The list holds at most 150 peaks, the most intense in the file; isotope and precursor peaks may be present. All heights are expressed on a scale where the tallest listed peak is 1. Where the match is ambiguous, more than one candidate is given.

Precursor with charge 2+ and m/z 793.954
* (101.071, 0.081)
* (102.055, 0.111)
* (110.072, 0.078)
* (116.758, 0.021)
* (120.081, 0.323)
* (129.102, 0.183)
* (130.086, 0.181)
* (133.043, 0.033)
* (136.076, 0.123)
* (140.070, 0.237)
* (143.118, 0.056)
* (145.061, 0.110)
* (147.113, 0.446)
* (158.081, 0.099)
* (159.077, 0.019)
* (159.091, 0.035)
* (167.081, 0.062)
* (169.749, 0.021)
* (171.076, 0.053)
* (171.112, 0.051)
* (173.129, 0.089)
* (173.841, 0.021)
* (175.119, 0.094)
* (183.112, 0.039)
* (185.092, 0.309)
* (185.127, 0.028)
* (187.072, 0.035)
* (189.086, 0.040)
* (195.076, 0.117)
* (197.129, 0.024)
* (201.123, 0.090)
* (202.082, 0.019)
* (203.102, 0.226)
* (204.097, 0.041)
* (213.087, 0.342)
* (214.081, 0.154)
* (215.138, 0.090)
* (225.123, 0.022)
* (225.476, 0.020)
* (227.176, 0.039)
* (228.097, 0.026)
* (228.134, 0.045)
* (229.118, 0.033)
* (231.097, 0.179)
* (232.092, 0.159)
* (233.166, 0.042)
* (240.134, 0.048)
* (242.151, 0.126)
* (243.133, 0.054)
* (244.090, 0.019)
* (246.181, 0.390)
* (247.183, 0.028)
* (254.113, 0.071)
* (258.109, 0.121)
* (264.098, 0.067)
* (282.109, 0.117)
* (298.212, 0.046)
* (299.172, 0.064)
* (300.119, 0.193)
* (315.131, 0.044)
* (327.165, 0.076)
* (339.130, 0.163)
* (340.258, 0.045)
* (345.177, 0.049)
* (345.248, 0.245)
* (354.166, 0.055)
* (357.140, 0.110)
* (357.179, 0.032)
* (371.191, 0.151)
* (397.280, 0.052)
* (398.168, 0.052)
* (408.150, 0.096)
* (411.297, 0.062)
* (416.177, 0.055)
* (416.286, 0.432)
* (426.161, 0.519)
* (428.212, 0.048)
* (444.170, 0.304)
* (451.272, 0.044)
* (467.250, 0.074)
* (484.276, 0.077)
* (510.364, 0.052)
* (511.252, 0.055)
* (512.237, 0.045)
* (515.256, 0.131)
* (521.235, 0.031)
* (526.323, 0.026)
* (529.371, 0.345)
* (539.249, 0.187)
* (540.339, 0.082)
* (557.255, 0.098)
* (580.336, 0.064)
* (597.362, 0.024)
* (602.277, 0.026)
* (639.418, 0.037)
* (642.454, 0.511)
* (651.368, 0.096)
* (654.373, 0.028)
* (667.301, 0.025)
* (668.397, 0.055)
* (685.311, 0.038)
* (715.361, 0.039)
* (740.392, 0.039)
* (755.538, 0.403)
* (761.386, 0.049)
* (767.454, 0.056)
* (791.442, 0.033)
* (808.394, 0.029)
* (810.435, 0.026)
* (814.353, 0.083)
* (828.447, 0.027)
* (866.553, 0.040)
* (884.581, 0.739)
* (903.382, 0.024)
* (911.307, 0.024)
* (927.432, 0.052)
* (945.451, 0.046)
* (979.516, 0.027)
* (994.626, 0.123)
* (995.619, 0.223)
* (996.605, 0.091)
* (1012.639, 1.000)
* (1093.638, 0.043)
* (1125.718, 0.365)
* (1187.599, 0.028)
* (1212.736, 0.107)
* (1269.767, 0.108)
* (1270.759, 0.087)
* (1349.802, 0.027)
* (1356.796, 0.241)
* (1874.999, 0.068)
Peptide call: ETSGSLQEILLAVVK
Estimated confidence: almost certain
Alternative assignments: none in contention
Elemental formula: C70H123N17O24; Monoisotopic mass: 1585.8927 Da; Matched intensity: 64%; Cleavages seen: 12 of 14; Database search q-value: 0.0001; From protein: Annexin (anxa5b, Q803A1); Species: Danio rerio; Order not shown by the fragments: E1-T2, G4-S5
Fragment annotation: 101.071 (imm(Q)) | 102.055 (a1) | 129.102 (y1-18) | 130.086 (y1-17) | 143.118 (int(AV-28)) | 145.061 (int(SG)) | 147.113 (y1) | 171.076 (int(TS-18)) | 171.112 (int(AV)) | 173.129 (int(SL-28)) | 183.112 (int(SL-18)) | 185.127 (int(LA)) | 189.086 (int(TS)) | 201.123 (int(SL)) | 203.102 (a2) | 213.087 (b2-18) | 214.081 (int(SGS-18)) | 215.138 (int(EI-28)) | 225.123 (int(EI-18)) | 227.176 (int(IL)) | 231.097 (b2) | 232.092 (int(SGS)) | 242.151 (int(LQ)) | 243.133 (int(EI)) | 246.181 (y2) | 247.183 (y2 iso1) | 258.109 (int(QE)) | 298.212 (int(LLA)) | 300.119 (b3-18) | 340.258 (int(ILL)) | 345.177 (int(SGSL)) | 345.248 (y3) | 357.140 (b4-18) | 371.191 (int(LQE)) | 397.280 (int(LLAV)) | 411.297 (int(ILLA)) | 416.286 (y4) | 444.170 (b5-18) | 484.276 (int(LQEI)) | 529.371 (y5) | 557.255 (b6-18) | 642.454 (y6) | 685.311 (b7-18) | 755.538 (y7) | 814.353 (b8-18) | 884.581 (y8) | 945.451 (b9) | 994.626 (y9-18) | 995.619 (y9-17) | 1012.639 (y9) | 1125.718 (y10) | 1269.767 (y12) | 1356.796 (y13)

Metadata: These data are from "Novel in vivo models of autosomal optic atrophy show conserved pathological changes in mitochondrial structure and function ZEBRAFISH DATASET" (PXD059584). The material is from Danio rerio. Recorded for this sample: material: larval heads. The protease here was trypsin. Instrument: Q Exactive. Processing: isotope clusters collapsed and converted to charge 1; other peaks left as measured.